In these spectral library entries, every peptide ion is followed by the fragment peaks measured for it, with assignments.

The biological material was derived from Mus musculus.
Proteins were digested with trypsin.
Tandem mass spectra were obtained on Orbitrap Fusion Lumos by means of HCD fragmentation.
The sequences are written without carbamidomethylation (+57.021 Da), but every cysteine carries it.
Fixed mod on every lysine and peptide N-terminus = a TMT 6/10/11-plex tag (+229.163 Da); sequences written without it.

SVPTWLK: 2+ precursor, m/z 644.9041
1134.594 4 | 1131.676 27 | 1131.587 5 | 1130.675 8
1059.637 9 | 972.608 11 [y6] | 946.468 4 | 918.431 3
913.534 8 [b6] | 882.513 3 | 873.539 100 [y5] | 855.528 5 [y5-H2O]
833.382 10 | 829.513 4 | 807.399 7 | 800.450 14 [b5]
790.372 4 | 783.444 12 | 776.486 14 [y4] | 772.455 11 [a5]
718.422 5 | 716.414 8 | 679.340 12 | 675.439 24 [y3]
635.899 5 [p-H2O++] | 621.302 7 | 614.371 13 [b4] | 586.375 4 [a4]
580.272 14 | 506.275 12 | 498.271 3 [PTWL internal] | 489.359 30 [y2]
456.799 4 | 456.338 10 | 451.230 7 | 416.270 59 [b2]
398.260 9 [b2-H2O] | 388.275 45 [a2] | 386.260 3 | 385.187 8 [PTW internal]
376.275 48 [y1] | 370.265 5 | 367.176 8 [PTW-H2O internal] | 354.166 4
351.130 3 | 343.254 14 | 328.114 3 | 322.187 14
317.202 81 [b1] | 315.259 6 | 305.160 4 | 299.191 6
289.207 16 [a1] | 248.181 4 | 240.098 10 | 230.170 67 [cleaved tag]
225.123 5 | 199.108 4 [PT internal] | 197.128 9 [VP internal] | 188.160 4
175.119 11 | 173.149 3 | 159.092 6 [immonium W] | 158.092 3
Estimated probability: 0.99